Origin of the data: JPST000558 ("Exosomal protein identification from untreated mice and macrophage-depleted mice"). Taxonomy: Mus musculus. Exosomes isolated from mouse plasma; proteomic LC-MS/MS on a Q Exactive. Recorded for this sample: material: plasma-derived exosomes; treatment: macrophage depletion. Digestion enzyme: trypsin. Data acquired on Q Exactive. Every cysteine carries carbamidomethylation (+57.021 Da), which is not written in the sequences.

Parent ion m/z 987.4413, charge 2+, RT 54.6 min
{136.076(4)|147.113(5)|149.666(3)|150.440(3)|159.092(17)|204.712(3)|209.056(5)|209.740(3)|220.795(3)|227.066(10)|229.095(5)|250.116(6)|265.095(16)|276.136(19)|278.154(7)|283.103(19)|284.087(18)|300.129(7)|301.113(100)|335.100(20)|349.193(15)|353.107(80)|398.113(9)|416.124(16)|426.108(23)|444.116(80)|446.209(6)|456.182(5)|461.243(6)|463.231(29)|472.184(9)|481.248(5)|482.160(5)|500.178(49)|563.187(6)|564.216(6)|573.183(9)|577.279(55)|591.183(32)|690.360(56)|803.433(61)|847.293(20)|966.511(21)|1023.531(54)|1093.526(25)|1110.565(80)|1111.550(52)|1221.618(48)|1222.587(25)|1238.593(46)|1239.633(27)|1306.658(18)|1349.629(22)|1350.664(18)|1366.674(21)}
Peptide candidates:
1. ENGCFQQSGYLLNNAMK - probable
PTMs: only the fixed ones | Precursor error: -4.6 ppm | Explained intensity: 57% | Species: Mus musculus | Precursor neutral mass: 1972.868 Da
Fragment matches: 136.076 is imm(Y); 147.113 is y1; 227.066 is b2-NH3; 229.095 is int. NN; 276.136 is int. FQ; 278.154 is y2; 283.103 is b3-H2O; 284.087 is b3-NH3; 300.129 is int. NNA; 301.113 is b3; 349.193 is y3; 444.116 is b4-NH3; 446.209 is y4-NH3; 463.231 is y4; 577.279 is y5; 591.183 is b5-NH3; 690.360 is y6; 803.433 is y7; 847.293 is b7-NH3; 966.511 is y8; 1023.531 is y9; 1093.526 is y10-NH3; 1110.565 is y10; 1366.674 is y12